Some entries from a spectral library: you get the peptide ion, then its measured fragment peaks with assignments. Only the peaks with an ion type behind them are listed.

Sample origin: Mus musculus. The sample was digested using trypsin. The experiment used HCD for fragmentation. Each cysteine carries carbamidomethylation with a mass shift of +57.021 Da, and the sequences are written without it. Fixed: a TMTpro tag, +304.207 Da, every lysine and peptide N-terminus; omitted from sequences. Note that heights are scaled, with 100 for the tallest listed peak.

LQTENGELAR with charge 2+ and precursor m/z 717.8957
productMz:175.118, relInt:100, assignment:y1
productMz:659.346, relInt:87, assignment:y6
productMz:418.297, relInt:81, assignment:b1
productMz:1017.494, relInt:76, assignment:y9
productMz:359.239, relInt:63, assignment:y3
productMz:889.435, relInt:55, assignment:y8
productMz:1076.552, relInt:54, assignment:b7
productMz:546.356, relInt:48, assignment:b2
productMz:390.303, relInt:39, assignment:a1
productMz:305.214, relInt:38, assignment:intact tag
productMz:776.446, relInt:29, assignment:b4
productMz:642.319, relInt:28, assignment:y6-NH3
productMz:545.302, relInt:24, assignment:y5
productMz:647.404, relInt:23, assignment:b3
productMz:890.488, relInt:23, assignment:b5
productMz:229.129, relInt:23, assignment:y2-NH3
productMz:999.484, relInt:23, assignment:y9-H2O
productMz:788.388, relInt:22, assignment:y7
productMz:708.890, relInt:21, assignment:precursor-H2O^2
productMz:1000.468, relInt:18, assignment:y9-NH3
productMz:709.382, relInt:18, assignment:precursor-NH3^2
productMz:246.156, relInt:17, assignment:y2
productMz:947.513, relInt:17, assignment:b6
productMz:342.213, relInt:17, assignment:y3-NH3
productMz:301.113, relInt:16, assignment:internal ENG
productMz:158.092, relInt:15, assignment:y1-NH3
productMz:1048.556, relInt:13, assignment:a7
productMz:1189.634, relInt:13, assignment:b8
productMz:1059.525, relInt:10, assignment:b7-NH3
How sure: firm, 99%

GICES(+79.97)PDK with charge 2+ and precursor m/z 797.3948
productMz:748.406, relInt:100, assignment:precursor-H3PO4^2
productMz:451.319, relInt:58, assignment:y1
productMz:663.398, relInt:55, assignment:y3
productMz:833.413, relInt:54, assignment:b5-H3PO4
productMz:305.214, relInt:30, assignment:intact tag
productMz:475.319, relInt:27, assignment:b2
productMz:362.235, relInt:26, assignment:b1
productMz:764.391, relInt:23, assignment:b4
productMz:1045.492, relInt:22, assignment:b7-H3PO4
productMz:635.349, relInt:20, assignment:b3
productMz:447.324, relInt:19, assignment:a2
productMz:732.419, relInt:12, assignment:y4-H3PO4
productMz:1021.492, relInt:11, assignment:y6-H3PO4
productMz:861.462, relInt:10, assignment:y5-H3PO4
productMz:736.397, relInt:8, assignment:a4
productMz:566.345, relInt:5, assignment:y2
productMz:607.354, relInt:5, assignment:a3
productMz:1134.575, relInt:4, assignment:y7-H3PO4
productMz:1143.463, relInt:4, assignment:b7
productMz:930.463, relInt:4, assignment:b6-H3PO4
productMz:645.385, relInt:3, assignment:y3-H2O
How sure: firm, 99%

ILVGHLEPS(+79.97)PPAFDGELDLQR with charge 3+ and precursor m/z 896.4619
productMz:412.768, relInt:100, assignment:b5^2
productMz:687.471, relInt:98, assignment:b4
productMz:830.434, relInt:68, assignment:y7
productMz:110.071, relInt:61, assignment:imm(H)
productMz:418.298, relInt:50, assignment:b1
productMz:531.381, relInt:46, assignment:b2
productMz:1260.617, relInt:45, assignment:y11
productMz:416.261, relInt:44, assignment:y3
productMz:824.530, relInt:42, assignment:b5
productMz:533.832, relInt:41, assignment:b7^2
productMz:630.449, relInt:38, assignment:b3
productMz:1358.671, relInt:33, assignment:y12 M+1
productMz:1357.670, relInt:32, assignment:y12
productMz:469.309, relInt:26, assignment:b6^2
productMz:1066.655, relInt:26, assignment:b7
productMz:1163.567, relInt:23, assignment:y10
productMz:1523.745, relInt:20, assignment:y14-H3PO4
productMz:1092.530, relInt:19, assignment:y9
productMz:796.534, relInt:19, assignment:a5
productMz:937.611, relInt:19, assignment:b6
productMz:175.118, relInt:18, assignment:y1
productMz:644.371, relInt:14, assignment:y5
productMz:390.303, relInt:13, assignment:a1
productMz:120.081, relInt:12, assignment:imm(F)
productMz:305.214, relInt:11, assignment:intact tag
productMz:531.287, relInt:11, assignment:y4
productMz:630.812, relInt:9, assignment:y11^2
productMz:945.468, relInt:9, assignment:y8
productMz:308.171, relInt:9, assignment:internal GHL
productMz:679.340, relInt:8, assignment:y12^2
How sure: firm, 99%

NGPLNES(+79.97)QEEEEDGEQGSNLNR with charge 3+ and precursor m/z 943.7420
productMz:686.415, relInt:100, assignment:b4
productMz:660.341, relInt:85, assignment:y6
productMz:476.278, relInt:81, assignment:b2
productMz:974.463, relInt:75, assignment:y9
productMz:800.457, relInt:71, assignment:b5
productMz:1089.489, relInt:51, assignment:y10
productMz:419.257, relInt:51, assignment:b1
productMz:788.400, relInt:50, assignment:y7
productMz:658.419, relInt:42, assignment:a4
productMz:241.081, relInt:36, assignment:internal EE-H2O
productMz:175.119, relInt:32, assignment:y1
productMz:289.162, relInt:29, assignment:y2
productMz:1219.535, relInt:29, assignment:y11 M+1
productMz:1218.532, relInt:24, assignment:y11
productMz:603.320, relInt:23, assignment:y5
productMz:929.500, relInt:23, assignment:b6
productMz:516.288, relInt:22, assignment:y4
productMz:402.245, relInt:20, assignment:y3
productMz:1348.576, relInt:19, assignment:y12 M+1
productMz:1347.571, relInt:18, assignment:y12
productMz:998.520, relInt:17, assignment:b7-H3PO4
productMz:771.375, relInt:17, assignment:y7-NH3
productMz:957.440, relInt:16, assignment:y9-NH3
productMz:259.092, relInt:15, assignment:internal EE
productMz:669.390, relInt:14, assignment:b4-NH3
productMz:1127.579, relInt:14, assignment:b8-H3PO4 M+1
productMz:1126.576, relInt:13, assignment:b8-H3PO4
productMz:1201.522, relInt:13, assignment:y11-H2O M+1
productMz:1476.611, relInt:13, assignment:y13
productMz:231.097, relInt:12, assignment:internal EE-CO
productMz:499.264, relInt:11, assignment:y4-NH3
productMz:573.330, relInt:11, assignment:b3
productMz:272.135, relInt:11, assignment:y2-NH3
productMz:917.444, relInt:11, assignment:y8
productMz:1200.523, relInt:10, assignment:y11-H2O
productMz:302.098, relInt:10, assignment:internal EDG
productMz:240.097, relInt:9, assignment:internal QE-H2O
productMz:305.214, relInt:9, assignment:intact tag
productMz:1072.471, relInt:9, assignment:y10-NH3
productMz:258.108, relInt:9, assignment:internal QE
productMz:783.433, relInt:8, assignment:b5-NH3
How sure: firm, 99%

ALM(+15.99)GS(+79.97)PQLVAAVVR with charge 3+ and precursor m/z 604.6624
productMz:614.397, relInt:100, assignment:y6
productMz:727.480, relInt:85, assignment:y7
productMz:515.329, relInt:76, assignment:y5
productMz:489.335, relInt:71, assignment:b2
productMz:636.369, relInt:48, assignment:b3
productMz:855.538, relInt:40, assignment:y8
productMz:376.251, relInt:33, assignment:b1
productMz:762.412, relInt:31, assignment:b5-H3PO4
productMz:838.512, relInt:30, assignment:y8-NH3
productMz:572.371, relInt:20, assignment:b3-CH4SO
productMz:444.292, relInt:20, assignment:y4
productMz:175.119, relInt:19, assignment:y1
productMz:226.118, relInt:13, assignment:internal PQ
productMz:242.149, relInt:11, assignment:internal QL
productMz:952.590, relInt:11, assignment:y9
productMz:257.160, relInt:11, assignment:y2-NH3
productMz:1078.632, relInt:9, assignment:y11-H3PO4
productMz:341.218, relInt:8, assignment:internal QLV
productMz:987.522, relInt:7, assignment:b7-H3PO4
productMz:373.255, relInt:6, assignment:y3
productMz:693.390, relInt:6, assignment:b4
productMz:461.340, relInt:6, assignment:a2
productMz:274.187, relInt:6, assignment:y2
productMz:355.233, relInt:5, assignment:internal LVAA
productMz:348.256, relInt:5, assignment:a1
productMz:305.214, relInt:5, assignment:intact tag
productMz:468.286, relInt:4, assignment:y9-NH3^2
productMz:859.464, relInt:3, assignment:b6-H3PO4
productMz:476.799, relInt:3, assignment:y9^2
productMz:356.229, relInt:3, assignment:y3-NH3
productMz:339.202, relInt:3, assignment:internal PQL
How sure: firm, 99%